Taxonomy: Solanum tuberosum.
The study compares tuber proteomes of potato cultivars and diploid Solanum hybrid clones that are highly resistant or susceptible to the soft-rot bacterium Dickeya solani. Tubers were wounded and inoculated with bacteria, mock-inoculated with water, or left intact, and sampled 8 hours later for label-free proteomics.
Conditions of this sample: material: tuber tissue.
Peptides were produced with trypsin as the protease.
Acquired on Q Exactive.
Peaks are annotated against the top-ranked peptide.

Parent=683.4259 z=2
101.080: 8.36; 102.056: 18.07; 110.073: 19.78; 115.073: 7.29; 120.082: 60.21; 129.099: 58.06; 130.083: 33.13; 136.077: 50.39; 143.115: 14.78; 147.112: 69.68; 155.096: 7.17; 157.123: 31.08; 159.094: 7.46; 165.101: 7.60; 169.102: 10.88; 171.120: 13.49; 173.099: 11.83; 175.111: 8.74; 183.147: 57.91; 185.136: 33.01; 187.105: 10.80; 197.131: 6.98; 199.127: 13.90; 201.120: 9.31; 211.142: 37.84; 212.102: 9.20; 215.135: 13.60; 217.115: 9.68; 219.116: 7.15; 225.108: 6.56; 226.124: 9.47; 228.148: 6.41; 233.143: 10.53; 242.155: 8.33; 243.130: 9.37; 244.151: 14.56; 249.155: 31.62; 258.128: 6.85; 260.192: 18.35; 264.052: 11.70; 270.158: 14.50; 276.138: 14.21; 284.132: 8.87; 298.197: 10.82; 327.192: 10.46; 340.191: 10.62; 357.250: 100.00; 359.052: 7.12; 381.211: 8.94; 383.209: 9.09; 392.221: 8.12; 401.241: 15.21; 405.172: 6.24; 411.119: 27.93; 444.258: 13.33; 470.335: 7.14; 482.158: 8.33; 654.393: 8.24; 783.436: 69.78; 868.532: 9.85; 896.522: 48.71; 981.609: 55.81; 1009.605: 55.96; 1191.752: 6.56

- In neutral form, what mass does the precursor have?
  1364.837 Da, calculated as (m/z − 1.00728) × 2.

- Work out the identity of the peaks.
  * 147.112 = y1 +K
* 357.250 = y3 +PI
* 470.335 = y4 +I
* 444.258 = b4
* 654.393 = b6 +PL
* 783.436 = b7 +E
* 392.221 = b7 2+
* 896.522 = b8 +I
* 1009.605 = b9 +I
* 868.532 = a8
* 981.609 = a9
* 102.056 = imm. E

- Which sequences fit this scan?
  RSSIPLEIIPIK, probability 99%